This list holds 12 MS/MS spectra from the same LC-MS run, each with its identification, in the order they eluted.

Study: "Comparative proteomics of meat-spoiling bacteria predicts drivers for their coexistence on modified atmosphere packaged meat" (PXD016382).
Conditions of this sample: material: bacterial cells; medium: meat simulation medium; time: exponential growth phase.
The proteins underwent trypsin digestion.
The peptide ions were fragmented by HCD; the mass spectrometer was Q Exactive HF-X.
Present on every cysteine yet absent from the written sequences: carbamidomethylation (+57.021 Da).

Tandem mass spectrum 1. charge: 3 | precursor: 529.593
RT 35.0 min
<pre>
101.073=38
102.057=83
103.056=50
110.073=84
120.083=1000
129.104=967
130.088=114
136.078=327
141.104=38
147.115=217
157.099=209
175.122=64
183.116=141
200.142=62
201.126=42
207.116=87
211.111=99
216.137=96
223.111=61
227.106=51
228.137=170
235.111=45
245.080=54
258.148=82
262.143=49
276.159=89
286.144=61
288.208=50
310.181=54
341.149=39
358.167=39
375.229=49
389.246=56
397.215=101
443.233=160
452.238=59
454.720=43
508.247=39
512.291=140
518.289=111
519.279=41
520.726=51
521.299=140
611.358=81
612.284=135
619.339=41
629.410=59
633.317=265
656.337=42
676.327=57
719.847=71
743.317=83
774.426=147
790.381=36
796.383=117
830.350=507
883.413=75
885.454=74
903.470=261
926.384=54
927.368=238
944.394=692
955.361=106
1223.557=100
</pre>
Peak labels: 147.115 y1; 276.159 y2; 389.246 y3; 518.289 y4; 633.317 y5; 796.383 y6; 883.413 y7; 1223.557 y10; 612.284 y10 2+; 676.327 y11 2+; 719.847 y12 2+; 235.111 b2; 790.381 b7; 129.104 y1-H2O; 130.088 y1-NH3; 258.148 y2-H2O; 443.233 b4-NH3; 207.116 a2; 341.149 internal PEN; 358.167 internal DEL; 102.057 E immonium; 120.083 F immonium; 136.078 Y immonium
Peptide: FSKPENSYDELEK via the M+1 peak
Estimated probability: 99%
Other possibilities: -
Stretches of unproven order: P4-N6

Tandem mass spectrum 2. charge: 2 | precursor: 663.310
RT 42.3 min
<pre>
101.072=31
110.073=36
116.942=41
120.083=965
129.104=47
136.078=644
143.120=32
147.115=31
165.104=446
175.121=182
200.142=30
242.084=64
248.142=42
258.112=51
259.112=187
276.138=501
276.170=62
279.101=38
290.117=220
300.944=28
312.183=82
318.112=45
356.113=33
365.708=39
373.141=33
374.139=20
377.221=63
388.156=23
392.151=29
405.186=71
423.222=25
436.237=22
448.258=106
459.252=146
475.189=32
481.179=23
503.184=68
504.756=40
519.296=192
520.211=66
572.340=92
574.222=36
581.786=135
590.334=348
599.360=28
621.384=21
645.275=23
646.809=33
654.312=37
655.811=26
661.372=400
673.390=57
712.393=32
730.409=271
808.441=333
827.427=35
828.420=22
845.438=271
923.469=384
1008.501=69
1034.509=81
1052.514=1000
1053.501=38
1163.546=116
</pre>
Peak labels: 175.121 y1; 312.183 y2; 459.252 y3; 572.340 y4; 673.390 y5; 730.409 y6; 365.708 y6 2+; 845.438 y7; 423.222 y7 2+; 1008.501 y8; 504.756 y8 2+; 318.112 b3; 481.179 b4; 712.393 y6-H2O; 827.427 y7-H2O; 828.420 y7-NH3; 290.117 a3; 654.312 precursor-H2O 2+; 110.073 H immonium; 120.083 F immonium; 136.078 Y immonium
Peptide: D(-18.01)GYYDGTIFHR
Estimated probability: 85%
Other possibilities: -
Stretches of unproven order: D1-Y3

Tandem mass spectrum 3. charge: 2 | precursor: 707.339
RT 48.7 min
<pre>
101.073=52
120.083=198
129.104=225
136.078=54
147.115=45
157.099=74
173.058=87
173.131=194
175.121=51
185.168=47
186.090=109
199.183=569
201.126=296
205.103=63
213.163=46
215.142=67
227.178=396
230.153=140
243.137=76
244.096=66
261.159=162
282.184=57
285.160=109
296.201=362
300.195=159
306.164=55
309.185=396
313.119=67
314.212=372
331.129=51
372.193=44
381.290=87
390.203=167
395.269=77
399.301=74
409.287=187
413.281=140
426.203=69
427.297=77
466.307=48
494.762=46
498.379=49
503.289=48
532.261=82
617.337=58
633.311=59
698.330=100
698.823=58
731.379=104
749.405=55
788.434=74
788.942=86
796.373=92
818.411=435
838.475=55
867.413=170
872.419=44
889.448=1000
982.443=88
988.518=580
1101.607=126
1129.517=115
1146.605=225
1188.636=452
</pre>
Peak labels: 175.121 y1; 306.164 y2; 532.261 y4; 633.311 y5; 796.373 y6; 867.413 y7; 982.443 y8; 1129.517 y9; 186.090 b2; 285.160 b3; 101.073 a1; 698.330 precursor-H2O 2+; 698.823 precursor-NH3 2+; 120.083 F immonium; 136.078 Y immonium
Peptide: QGVFDAYTPEMR
Estimated probability: 90%
Other possibilities: -
Stretches of unproven order: Q1-G2, P9-E10

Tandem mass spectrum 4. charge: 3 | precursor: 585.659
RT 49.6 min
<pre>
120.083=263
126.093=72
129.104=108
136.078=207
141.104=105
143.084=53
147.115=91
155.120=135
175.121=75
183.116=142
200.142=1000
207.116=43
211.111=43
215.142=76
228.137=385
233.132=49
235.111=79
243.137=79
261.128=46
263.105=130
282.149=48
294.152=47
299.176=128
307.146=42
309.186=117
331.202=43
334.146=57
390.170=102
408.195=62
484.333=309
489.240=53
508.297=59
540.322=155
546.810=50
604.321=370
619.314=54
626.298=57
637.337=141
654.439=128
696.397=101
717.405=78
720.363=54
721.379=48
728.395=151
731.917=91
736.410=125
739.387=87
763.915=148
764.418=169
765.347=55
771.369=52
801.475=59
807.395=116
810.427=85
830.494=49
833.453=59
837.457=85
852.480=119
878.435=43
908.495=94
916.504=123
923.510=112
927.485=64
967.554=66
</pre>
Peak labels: 147.115 y1; 294.152 y2; 408.195 y3; 604.321 y5; 717.405 y6; 830.494 y7; 967.554 y8; 728.395 y12 2+; 763.915 y13 2+; 228.137 b2; 299.176 b3; 129.104 y1-H2O; 540.322 y5-CH4SO; 696.397 y12-CH4SO 2+; 731.917 y13-CH4SO 2+; 211.111 b2-NH3; 282.149 b3-NH3; 200.142 a2; 390.170 internal PYE; 489.240 internal PYEV; 626.298 internal PYEVH; 739.387 internal PYEVHL; 136.078 Y immonium; 764.418 y13 2+ M+1
Peptide: NIAPYEVHLIPVNM(+15.99)K via the M+1 peak
Estimated probability: 99%
Other possibilities: -
Stretches of unproven order: N1-I2, P4-V7, P11-V12

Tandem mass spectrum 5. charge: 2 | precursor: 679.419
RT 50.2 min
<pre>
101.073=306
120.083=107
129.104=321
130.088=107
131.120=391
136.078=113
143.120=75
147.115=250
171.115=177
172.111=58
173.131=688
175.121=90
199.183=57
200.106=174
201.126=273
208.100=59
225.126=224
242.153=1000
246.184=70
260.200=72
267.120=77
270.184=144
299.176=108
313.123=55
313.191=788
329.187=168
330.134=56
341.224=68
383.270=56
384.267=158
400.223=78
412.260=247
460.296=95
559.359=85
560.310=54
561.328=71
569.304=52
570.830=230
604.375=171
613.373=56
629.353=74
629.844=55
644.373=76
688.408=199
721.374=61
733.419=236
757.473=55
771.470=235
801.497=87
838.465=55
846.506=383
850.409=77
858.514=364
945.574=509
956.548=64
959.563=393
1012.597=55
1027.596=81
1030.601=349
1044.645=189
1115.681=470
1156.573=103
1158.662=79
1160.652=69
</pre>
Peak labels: 147.115 y1; 260.200 y2; 604.375 y6; 733.419 y7; 846.506 y8; 945.574 y9; 1044.645 y10; 1115.681 y11; 242.153 b2; 313.191 b3; 412.260 b4; 129.104 y1-H2O; 130.088 y1-NH3; 613.373 y12-H2O 2+; 225.126 b2-NH3; 384.267 a4; 143.120 internal AV-CO; 171.115 internal AV; 172.111 internal QA-CO; 173.131 internal TV-CO; 200.106 internal QA; 201.126 internal TV; 270.184 internal AVV; 299.176 internal QAV; 383.270 internal AVVI; 101.073 Q immonium
Peptide: LQAVVIEGSTVLK via the M+1 peak
Estimated probability: 99%
Other possibilities: -
Stretches of unproven order: L1-Q2, G8-V11

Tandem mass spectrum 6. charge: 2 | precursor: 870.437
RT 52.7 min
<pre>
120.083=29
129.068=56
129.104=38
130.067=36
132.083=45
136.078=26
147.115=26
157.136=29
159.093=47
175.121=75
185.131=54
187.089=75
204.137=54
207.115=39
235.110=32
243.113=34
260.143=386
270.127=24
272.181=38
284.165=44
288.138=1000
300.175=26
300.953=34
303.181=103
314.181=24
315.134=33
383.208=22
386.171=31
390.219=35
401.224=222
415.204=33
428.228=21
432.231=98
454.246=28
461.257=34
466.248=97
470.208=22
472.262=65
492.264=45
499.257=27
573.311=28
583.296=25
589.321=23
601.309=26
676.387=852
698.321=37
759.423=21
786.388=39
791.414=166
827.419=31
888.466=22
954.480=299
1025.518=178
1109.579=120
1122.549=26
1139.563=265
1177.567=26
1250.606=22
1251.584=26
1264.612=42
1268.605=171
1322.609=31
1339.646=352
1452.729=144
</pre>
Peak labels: 175.121 y1; 303.181 y3; 466.248 y4; 676.387 y6; 791.414 y7; 954.480 y8; 1025.518 y9; 1139.563 y10; 1268.605 y11; 1339.646 y12; 1452.729 y13; 288.138 b2; 401.224 b3; 472.262 b4; 601.309 b5; 786.388 b7; 1250.606 y11-H2O; 1251.584 y11-NH3; 1322.609 y12-NH3; 270.127 b2-H2O; 383.208 b3-H2O; 454.246 b4-H2O; 583.296 b5-H2O; 698.321 b6-NH3; 260.143 a2; 573.311 a5; 129.068 internal GA; 157.136 internal IA-CO; 185.131 internal IA; 207.115 internal AY-CO; 235.110 internal AY; 272.181 internal WI-CO; 300.175 internal WI; 315.134 internal AEN; 386.171 internal AENA; 136.078 Y immonium; 159.093 W immonium
Peptide: TWIAENAYDPIYGAR
Estimated probability: 99%
Other possibilities: -
Stretches of unproven order: T1-W2, P10-I11, G13-A14

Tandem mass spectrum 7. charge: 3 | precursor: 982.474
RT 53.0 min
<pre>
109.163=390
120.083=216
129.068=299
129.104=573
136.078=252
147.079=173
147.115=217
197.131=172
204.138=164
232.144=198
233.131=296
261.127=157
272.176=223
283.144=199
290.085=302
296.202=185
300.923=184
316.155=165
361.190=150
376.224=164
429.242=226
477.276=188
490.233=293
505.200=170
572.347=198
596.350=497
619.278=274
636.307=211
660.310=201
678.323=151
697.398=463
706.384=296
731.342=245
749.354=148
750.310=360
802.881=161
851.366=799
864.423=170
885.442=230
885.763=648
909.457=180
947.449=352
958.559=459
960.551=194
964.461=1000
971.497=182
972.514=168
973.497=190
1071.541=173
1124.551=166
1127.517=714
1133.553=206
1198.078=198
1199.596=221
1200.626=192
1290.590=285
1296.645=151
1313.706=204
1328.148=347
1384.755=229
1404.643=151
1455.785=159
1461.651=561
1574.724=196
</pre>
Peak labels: 232.144 y2; 361.190 y3; 490.233 y4; 619.278 y5; 750.310 y6; 851.366 y7; 964.461 y8; 1127.517 y9; 1290.590 y10; 1404.643 y11; 1461.651 y12; 731.342 y12 2+; 1574.724 y13; 596.350 b6; 697.398 b7; 636.307 b12 2+; 909.457 b17 2+; 283.144 b3-H2O; 296.202 internal PVV; 136.078 Y immonium
Peptide: DGKPVVTPSQDM(+15.99)VLGNYYLTMEEEGR via the M+1 peak
Estimated probability: 98%
Other possibilities: -
Stretches of unproven order: D1-V6, P8-M12, G25-R26

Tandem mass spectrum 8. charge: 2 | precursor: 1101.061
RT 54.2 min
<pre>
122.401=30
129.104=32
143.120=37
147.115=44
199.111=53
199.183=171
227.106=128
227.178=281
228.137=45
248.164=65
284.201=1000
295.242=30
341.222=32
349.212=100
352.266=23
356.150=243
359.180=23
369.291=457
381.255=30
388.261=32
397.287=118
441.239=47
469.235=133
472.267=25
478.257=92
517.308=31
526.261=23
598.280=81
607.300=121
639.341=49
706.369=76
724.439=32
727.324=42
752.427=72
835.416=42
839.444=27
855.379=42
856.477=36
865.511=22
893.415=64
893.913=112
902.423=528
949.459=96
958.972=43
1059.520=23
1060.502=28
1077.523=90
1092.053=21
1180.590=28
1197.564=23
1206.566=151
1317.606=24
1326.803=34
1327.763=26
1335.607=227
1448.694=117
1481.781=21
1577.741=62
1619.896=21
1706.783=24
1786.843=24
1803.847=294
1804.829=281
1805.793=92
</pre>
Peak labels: 147.115 y1; 248.164 y2; 349.212 y3; 478.257 y4; 607.300 y5; 706.369 y6; 835.416 y7; 949.459 y8; 1077.523 y9; 1206.566 y10; 1335.607 y11; 1448.694 y12; 1577.741 y13; 1706.783 y14; 1803.847 y15; 902.423 y15 2+; 958.972 y16 2+; 227.178 b2; 284.201 b3; 397.287 b4; 752.427 b7; 865.511 b8; 129.104 y1-H2O; 1060.502 y9-NH3; 1317.606 y11-H2O; 893.415 y15-H2O 2+; 893.913 y15-NH3 2+; 199.183 a2; 369.291 a4; 1092.053 precursor-NH3 2+; 199.111 internal PE-CO; 227.106 internal PE; 356.150 internal PEE; 381.255 internal LGLP; 469.235 internal LPEE; 598.280 internal PEEIE; 727.324 internal PEEIEE
Peptide: LLGLPEEIEEQNEVEETTK via the M+1 peak
Estimated probability: 99%
Other possibilities: -
Stretches of unproven order: none

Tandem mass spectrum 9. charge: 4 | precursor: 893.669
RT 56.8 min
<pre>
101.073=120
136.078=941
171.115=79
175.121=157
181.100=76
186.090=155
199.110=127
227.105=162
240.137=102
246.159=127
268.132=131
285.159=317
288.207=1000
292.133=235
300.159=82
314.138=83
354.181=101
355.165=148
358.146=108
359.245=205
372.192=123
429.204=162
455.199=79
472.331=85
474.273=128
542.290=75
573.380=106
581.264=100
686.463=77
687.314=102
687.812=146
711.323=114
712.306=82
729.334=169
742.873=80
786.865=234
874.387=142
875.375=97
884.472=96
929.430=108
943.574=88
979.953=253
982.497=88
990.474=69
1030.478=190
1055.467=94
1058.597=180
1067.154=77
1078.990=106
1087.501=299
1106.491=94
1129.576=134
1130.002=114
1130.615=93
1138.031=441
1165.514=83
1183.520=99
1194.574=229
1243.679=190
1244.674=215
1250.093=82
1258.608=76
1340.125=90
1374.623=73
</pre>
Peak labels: 175.121 y1; 288.207 y2; 474.273 y4; 1106.491 y9; 742.873 y12 2+; 929.430 y15 2+; 979.953 y16 2+; 1030.478 y17 2+; 1087.501 y18 2+; 1138.031 y19 2+; 1194.574 y20 2+; 1258.608 y21 2+; 1340.125 y22 2+; 1067.154 y26 3+; 186.090 b2; 285.159 b3; 372.192 b4; 729.334 b7; 1055.467 b9; 1183.520 b10; 1078.990 y18-NH3 2+; 1250.093 y21-NH3 2+; 268.132 b3-NH3; 354.181 b4-H2O; 355.165 b4-NH3; 581.264 b6-NH3; 711.323 b7-H2O; 712.306 b7-NH3; 874.387 b8-H2O; 875.375 b8-NH3; 1165.514 b10-H2O; 101.073 a1; 199.110 internal PE-CO; 227.105 internal PE; 292.133 internal YQ; 300.159 internal ADI; 314.138 internal SPE; 358.146 internal PEM; 455.199 internal YYQ; 136.078 Y immonium
Peptide: QGVSPEMYYQLTNTTEEDLHKQMEEDADIR via the M+1 peak
Estimated probability: 99%
Other possibilities: -
Stretches of unproven order: Q1-G2, P5-M7, E16-D18, L19-K21, Q22-D26, A27-D28

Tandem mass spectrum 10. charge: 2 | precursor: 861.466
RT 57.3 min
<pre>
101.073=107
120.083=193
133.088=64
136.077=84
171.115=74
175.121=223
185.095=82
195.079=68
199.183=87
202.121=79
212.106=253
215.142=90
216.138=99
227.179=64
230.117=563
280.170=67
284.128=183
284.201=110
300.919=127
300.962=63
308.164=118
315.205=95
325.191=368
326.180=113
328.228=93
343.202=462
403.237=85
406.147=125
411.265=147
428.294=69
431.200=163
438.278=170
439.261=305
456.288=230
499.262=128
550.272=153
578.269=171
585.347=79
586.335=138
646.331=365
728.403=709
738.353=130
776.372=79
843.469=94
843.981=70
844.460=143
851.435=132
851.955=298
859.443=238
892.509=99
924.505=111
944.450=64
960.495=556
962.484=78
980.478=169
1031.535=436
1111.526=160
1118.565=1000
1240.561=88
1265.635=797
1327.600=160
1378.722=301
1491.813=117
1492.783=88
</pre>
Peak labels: 175.121 y1; 403.237 y3; 728.403 y6; 859.443 y7; 960.495 y8; 1031.535 y9; 1118.565 y10; 1265.635 y11; 1378.722 y12; 1491.813 y13; 230.117 b2; 343.202 b3; 456.288 b4; 212.106 b2-H2O; 325.191 b3-H2O; 326.180 b3-NH3; 438.278 b4-H2O; 439.261 b4-NH3; 585.347 b5-H2O; 586.335 b5-NH3; 844.460 b8-H2O; 101.073 a1; 202.121 a2; 315.205 a3; 428.294 a4; 851.955 precursor-H2O 2+; 199.183 internal LL-CO; 215.142 internal TL; 227.179 internal LL; 328.228 internal TLL; 120.083 F immonium
Peptide: QTLLFSATMPVEVER via the M+1 peak
Estimated probability: 99%
Other possibilities: -
Stretches of unproven order: Q1-T2, P10-E12, V13-E14

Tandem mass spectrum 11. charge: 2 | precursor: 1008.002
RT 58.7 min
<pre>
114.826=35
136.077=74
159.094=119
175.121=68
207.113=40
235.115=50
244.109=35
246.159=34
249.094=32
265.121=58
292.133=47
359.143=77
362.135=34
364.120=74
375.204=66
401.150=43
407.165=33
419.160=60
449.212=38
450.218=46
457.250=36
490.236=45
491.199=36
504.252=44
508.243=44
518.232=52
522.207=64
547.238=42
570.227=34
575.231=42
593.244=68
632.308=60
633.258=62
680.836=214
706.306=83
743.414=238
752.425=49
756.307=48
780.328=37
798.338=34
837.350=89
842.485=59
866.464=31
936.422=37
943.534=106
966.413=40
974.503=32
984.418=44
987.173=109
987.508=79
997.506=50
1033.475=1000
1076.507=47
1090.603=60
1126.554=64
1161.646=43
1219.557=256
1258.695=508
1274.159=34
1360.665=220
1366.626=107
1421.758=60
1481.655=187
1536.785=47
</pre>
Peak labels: 175.121 y1; 375.204 y3; 743.414 y7; 842.485 y8; 943.534 y9; 1090.603 y10; 1161.646 y11; 1258.695 y12; 1421.758 y13; 1536.785 y14; 292.133 b3; 593.244 b5; 756.307 b6; 457.250 y4-NH3; 575.231 b5-H2O; 207.113 a2; 359.143 internal GWD; 522.207 internal YGWD; 136.077 Y immonium; 159.094 W immonium
Peptide: AYGWDYPAFTVPTAVAER via the M+1 peak
Estimated probability: 99%
Other possibilities: -
Stretches of unproven order: A1-G3, P12-V15, A16-E17

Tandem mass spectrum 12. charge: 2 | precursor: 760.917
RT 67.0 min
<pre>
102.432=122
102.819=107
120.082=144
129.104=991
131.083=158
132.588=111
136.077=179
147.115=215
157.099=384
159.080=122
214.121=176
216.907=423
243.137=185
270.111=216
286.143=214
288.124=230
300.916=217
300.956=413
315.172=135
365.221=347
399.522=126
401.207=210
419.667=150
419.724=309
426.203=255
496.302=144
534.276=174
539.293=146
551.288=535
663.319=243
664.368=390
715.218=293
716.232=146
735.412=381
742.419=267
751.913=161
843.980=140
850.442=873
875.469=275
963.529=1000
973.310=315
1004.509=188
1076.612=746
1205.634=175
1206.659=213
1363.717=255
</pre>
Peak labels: 147.115 y1; 365.221 y3; 551.288 y5; 664.368 y6; 735.412 y7; 850.442 y8; 963.529 y9; 1076.612 y10; 1205.634 y11; 1363.717 y13; 157.099 b2; 214.121 b3; 315.172 b4; 426.203 b5-H2O; 539.293 b6-H2O; 129.104 a2; 751.913 precursor-NH3 2+; 243.137 internal EL; 270.111 internal GTE-H2O; 288.124 internal GTE; 401.207 internal GTEL; 120.082 F immonium
Peptide: GVGTELLDALGEFAK via the M+1 peak
Estimated probability: 99%
Other possibilities: -
Stretches of unproven order: G1-V2, G11-E12, F13-A14